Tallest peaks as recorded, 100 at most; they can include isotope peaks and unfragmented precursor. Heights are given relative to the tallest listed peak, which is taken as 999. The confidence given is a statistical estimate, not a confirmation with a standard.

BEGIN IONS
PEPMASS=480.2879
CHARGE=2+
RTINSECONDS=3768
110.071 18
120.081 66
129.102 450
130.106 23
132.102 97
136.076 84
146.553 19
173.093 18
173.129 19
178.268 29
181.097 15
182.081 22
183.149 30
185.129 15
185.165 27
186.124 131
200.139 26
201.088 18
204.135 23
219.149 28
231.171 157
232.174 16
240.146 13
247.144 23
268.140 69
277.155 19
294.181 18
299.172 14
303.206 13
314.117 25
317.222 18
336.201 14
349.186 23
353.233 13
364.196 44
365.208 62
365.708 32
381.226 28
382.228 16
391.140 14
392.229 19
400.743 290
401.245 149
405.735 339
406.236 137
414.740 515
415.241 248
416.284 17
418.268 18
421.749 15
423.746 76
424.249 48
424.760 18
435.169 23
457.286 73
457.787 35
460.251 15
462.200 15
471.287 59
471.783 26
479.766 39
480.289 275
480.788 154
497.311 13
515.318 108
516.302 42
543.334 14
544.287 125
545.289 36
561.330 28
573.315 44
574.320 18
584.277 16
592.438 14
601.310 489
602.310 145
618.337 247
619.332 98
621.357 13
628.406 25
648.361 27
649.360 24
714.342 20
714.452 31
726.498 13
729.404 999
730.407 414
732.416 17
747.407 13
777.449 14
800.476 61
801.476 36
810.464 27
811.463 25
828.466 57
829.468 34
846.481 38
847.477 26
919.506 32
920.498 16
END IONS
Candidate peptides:
1) (pyro)-QRLYGKVL [99%]
Matched intensity: 65%
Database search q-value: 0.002
Measured neutral mass: 958.561 Da
Residues whose order the peaks leave open: Q1-R2
Peak labels:
- y1, 132.102
- y2, 231.171
- y4, 416.284
- b2, 268.140
- b3, 381.226
- b4, 544.287
- b5, 601.310
- b6, 729.404
- b6^2, 365.208
- b7, 828.466
- b7^2, 414.740
- b3-NH3, 364.196
- b5-NH3, 584.277
- b7-H2O, 810.464
- b7-H2O^2, 405.735
- a2, 240.146
- a3, 353.233
- a5, 573.315
- a7, 800.476
- p-H2O^2, 471.287
- p^2, 480.289
- GK internal, 186.124
- LY internal, 277.155
- YGK internal, 349.186
- imm. Y, 136.076
- y2+i, 232.174
- b6^2+i, 365.708
- b3+i, 382.228
- b7-H2O^2+i, 406.236
- b7^2+i, 415.241
- p^2+i, 480.788
- b4+i, 545.289
- a5+i, 574.320
- b5+i, 602.310
- b6+i, 730.407
- a7+i, 801.476
- b7-H2O+i, 811.463
- b7+i, 829.468

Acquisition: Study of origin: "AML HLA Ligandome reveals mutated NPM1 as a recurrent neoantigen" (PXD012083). Biological source: Homo sapiens. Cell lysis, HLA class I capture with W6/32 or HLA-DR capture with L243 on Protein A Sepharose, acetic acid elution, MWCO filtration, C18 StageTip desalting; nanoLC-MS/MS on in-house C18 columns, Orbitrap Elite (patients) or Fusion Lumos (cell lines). Sample details: clinical group: acute myeloid leukemia; extract: HLA-bound peptides (immunoprecipitation). The experiment did not involve protease digestion of the sample. MS/MS fragmentation: HCD.